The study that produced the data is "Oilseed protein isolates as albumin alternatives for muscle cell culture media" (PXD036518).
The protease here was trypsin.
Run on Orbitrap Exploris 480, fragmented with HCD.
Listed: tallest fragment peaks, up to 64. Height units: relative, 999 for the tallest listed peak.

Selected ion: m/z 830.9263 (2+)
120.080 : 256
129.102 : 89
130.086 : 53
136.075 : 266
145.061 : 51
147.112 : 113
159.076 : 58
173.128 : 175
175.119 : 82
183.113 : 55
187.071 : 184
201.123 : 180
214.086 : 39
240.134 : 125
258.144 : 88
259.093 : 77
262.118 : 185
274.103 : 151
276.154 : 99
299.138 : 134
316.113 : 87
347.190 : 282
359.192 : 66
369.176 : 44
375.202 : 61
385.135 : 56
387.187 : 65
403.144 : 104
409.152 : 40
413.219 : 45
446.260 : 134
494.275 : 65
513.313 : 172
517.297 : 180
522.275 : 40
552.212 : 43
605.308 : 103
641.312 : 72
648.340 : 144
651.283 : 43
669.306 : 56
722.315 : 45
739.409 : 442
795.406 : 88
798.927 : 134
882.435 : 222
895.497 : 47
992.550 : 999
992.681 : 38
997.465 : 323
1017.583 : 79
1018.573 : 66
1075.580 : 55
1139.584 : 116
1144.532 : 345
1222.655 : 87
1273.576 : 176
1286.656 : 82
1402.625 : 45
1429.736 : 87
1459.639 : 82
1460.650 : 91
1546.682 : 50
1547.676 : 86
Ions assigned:
y_1 +R 175.119
y_4 +PIQ 513.313
y_6 +PE 739.409
y_8 +GV 895.497
y_9 +P 992.550
y_10 +M(+15.99) 1139.584
y_11 +F 1286.656
b_3 +GGF 262.118
b_4 +L 375.202
b_5 +F 522.275
b_6 +M(+15.99) 669.306
y_11-CH4SO 1222.655
b_6-CH4SO 605.308
a_5 494.275
a_6 641.312
prec-CH4SO^2 798.927
imm(F) 120.080
Peptide: GGFLFM(+15.99)PGVPEPIQR
ID confidence: 99%
Chemical formula: C77H117N19O20S
Calculated monoisotopic mass: 1659.8443 Da
Mass error: -3.8 ppm
Matched intensity: 37%
Bond coverage: 8 of 14
Neutral mass: 1659.838 Da
Residues whose order the peaks leave open: G1-F3, G8-V9, P10-E11, P12-Q14
Apparently also in the isolation window: LSGEEFDSFMAVAEK (2+, m/z 830.38): y_1 147.112, b_2 201.123, b_3 258.144, y_2 276.154, y_3 347.190, b_4 387.187, y_4 446.260, y_5 517.297, y_6 648.340, y_7 795.406, y_8 882.435, y_9 997.465, y_10 1144.532, y_11 1273.576, y_12 1402.625, y_13 1459.639